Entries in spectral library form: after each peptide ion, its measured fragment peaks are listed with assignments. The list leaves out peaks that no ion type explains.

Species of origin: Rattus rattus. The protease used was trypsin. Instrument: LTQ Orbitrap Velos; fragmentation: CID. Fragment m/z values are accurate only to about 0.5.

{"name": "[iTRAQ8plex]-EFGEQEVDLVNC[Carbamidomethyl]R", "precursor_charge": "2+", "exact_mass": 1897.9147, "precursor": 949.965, "data": [[432.31, 7, "y3-NH3"], [434.35, 32, "b1"], [449.29, 8, "y3"], [548.28, 7, "y4"], [553.47, 6, "a2"], [581.41, 13, "b2"], [638.44, 8, "b3"], [644.45, 7, "y5-NH3"], [661.45, 100, "y5"], [662.46, 24, "y5 isotope"], [767.45, 22, "b4"], [768.51, 7, "b4 isotope"], [776.55, 21, "y6"], [777.53, 12, "y6 isotope"], [875.58, 18, "y7"], [876.65, 7, "y7 isotope"], [895.68, 15, "b5"], [1004.60, 11, "y8"], [1024.55, 23, "b6"], [1025.65, 8, "b6 isotope"], [1115.64, 9, "y9-NH3"], [1123.54, 12, "b7"], [1124.64, 5, "b7 isotope"], [1132.62, 14, "y9"], [1133.67, 8, "y9 isotope"], [1221.60, 5, "b8-NH3"], [1238.66, 62, "b8"], [1239.66, 28, "b8 isotope"], [1243.72, 12, "y10-H2O"], [1261.61, 8, "y10"], [1318.69, 27, "y11"], [1319.68, 12, "y11 isotope"], [1351.69, 10, "b9"], [1450.75, 8, "b10"], [1451.77, 5, "b10 isotope"], [1465.74, 44, "y12"], [1466.71, 29, "y12 isotope"]]}
Reliability: 0.99

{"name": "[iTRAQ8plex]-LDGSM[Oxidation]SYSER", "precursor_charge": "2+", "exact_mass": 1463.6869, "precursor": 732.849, "data": [[418.37, 30, "b1"], [533.28, 100, "b2"], [534.34, 20, "b2 isotope"], [932.41, 67, "y8"], [933.45, 21, "y8 isotope"], [1047.44, 19, "y9"], [1048.45, 9, "y9 isotope"], [1161.57, 22, "b8"]]}
Reliability: 0.99

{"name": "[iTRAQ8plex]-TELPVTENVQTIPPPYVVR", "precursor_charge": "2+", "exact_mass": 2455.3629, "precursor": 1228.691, "data": [[517.40, 3, "b2-H2O"], [535.31, 13, "b2"], [536.33, 2, "y4"], [620.43, 5, "a3"], [633.40, 2, "y5"], [648.45, 15, "b3"], [649.50, 4, "b3 isotope"], [730.51, 6, "y6"], [731.47, 3, "y6 isotope"], [827.59, 100, "y7"], [828.56, 47, "y7 isotope"], [844.60, 5, "b5"], [940.63, 5, "y8"], [941.68, 3, "y8 isotope"], [1041.66, 5, "y9"], [1042.72, 3, "y9 isotope"], [1074.67, 5, "b7"], [1075.63, 2, "b7 isotope"], [1169.66, 7, "y10"], [1188.63, 5, "b8"], [1189.63, 3, "b8 isotope"], [1268.75, 2, "y11"], [1269.70, 3, "b9-H2O"], [1287.78, 6, "b9"], [1288.72, 5, "b9 isotope"], [1382.82, 8, "y12"], [1383.78, 6, "y12 isotope"], [1415.76, 4, "b10"], [1416.72, 4, "b10 isotope"], [1498.78, 10, "b11-H2O"], [1511.82, 3, "y13"], [1516.80, 7, "b11"], [1517.78, 4, "b11 isotope"], [1611.84, 25, "b12-H2O"], [1612.82, 30, "y14"], [1613.81, 14, "y14 isotope"], [1629.85, 34, "b12"], [1630.84, 27, "b12 isotope"], [1791.98, 2, "y16-NH3"], [1792.97, 2, "y16-NH3 isotope"], [1808.98, 29, "y16"]]}
Reliability: 0.99

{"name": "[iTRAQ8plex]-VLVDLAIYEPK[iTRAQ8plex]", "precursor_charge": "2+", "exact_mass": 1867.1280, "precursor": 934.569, "data": [[376.40, 8, "a1"], [404.39, 40, "b1"], [405.40, 4, "b1 isotope"], [451.43, 11, "y1"], [517.43, 29, "b2"], [518.44, 5, "b2 isotope"], [530.39, 5, "y2-H2O"], [548.43, 100, "y2"], [549.41, 18, "y2 isotope"], [588.54, 5, "a3"], [616.51, 27, "b3"], [617.55, 6, "b3 isotope"], [659.50, 14, "y3-H2O"], [677.49, 7, "y3"], [731.61, 60, "b4"], [732.57, 17, "b4 isotope"], [816.68, 5, "a5"], [840.60, 38, "y4"], [841.63, 14, "y4 isotope"], [844.70, 53, "b5"], [845.69, 16, "b5 isotope"], [887.70, 5, "a6"], [953.70, 19, "y5"], [954.75, 9, "y5 isotope"], [1000.75, 4, "a7"], [1024.63, 25, "y6"], [1025.72, 11, "y6 isotope"], [1028.76, 55, "b7"], [1029.75, 28, "b7 isotope"], [1137.76, 23, "y7"], [1138.75, 14, "y7 isotope"], [1191.71, 24, "b8"], [1192.77, 14, "b8 isotope"], [1252.74, 20, "y8"], [1253.73, 18, "y8 isotope"], [1320.81, 44, "b9"], [1321.79, 37, "b9 isotope"], [1351.72, 12, "y9"], [1352.79, 9, "y9 isotope"], [1464.85, 25, "y10"], [1465.86, 18, "y10 isotope"]]}
Reliability: 0.99

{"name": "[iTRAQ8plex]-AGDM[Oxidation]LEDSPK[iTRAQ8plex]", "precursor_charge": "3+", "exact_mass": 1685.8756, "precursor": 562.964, "data": [[274.78, 66, "y2^2 or b3^2"], [318.41, 12, "y3^2"], [348.24, 18, "a1"], [376.31, 42, "b1"], [433.36, 13, "b2 or y1-H2O"], [451.35, 64, "y1"], [452.42, 16, "y1 isotope"], [469.46, 41, "b6^2"], [530.31, 16, "b3-H2O or y2-H2O"], [570.39, 100, "y7^2 or b8^2"], [635.41, 26, "y3"], [695.34, 78, "b4"], [696.37, 19, "b4 isotope"], [750.46, 52, "y4"], [751.48, 21, "y4 isotope"], [808.46, 56, "b5"], [809.49, 17, "b5 isotope"], [861.53, 23, "y5-H2O"], [937.54, 45, "b6"], [938.55, 19, "b6 isotope"], [1139.51, 28, "b8"], [1140.60, 13, "b8 isotope"]]}
Reliability: 0.99

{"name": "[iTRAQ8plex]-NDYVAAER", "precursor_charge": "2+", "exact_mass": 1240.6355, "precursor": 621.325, "data": [[375.35, 8, "y3"], [419.35, 18, "b1"], [420.37, 6, "b1 isotope"], [446.31, 9, "y4"], [517.33, 4, "b2-NH3"], [534.33, 73, "b2"], [535.33, 10, "b2 isotope"], [545.36, 7, "y5"], [691.48, 6, "y6-NH3"], [697.46, 15, "b3"], [708.47, 100, "y6"], [709.47, 34, "y6 isotope"], [796.55, 18, "b4"], [823.53, 19, "y7"], [824.61, 5, "y7 isotope"], [867.56, 15, "b5"], [868.62, 5, "b5 isotope"], [920.60, 11, "b6-H2O"], [1067.60, 15, "b7"], [1068.63, 5, "b7 isotope"]]}
Reliability: 0.99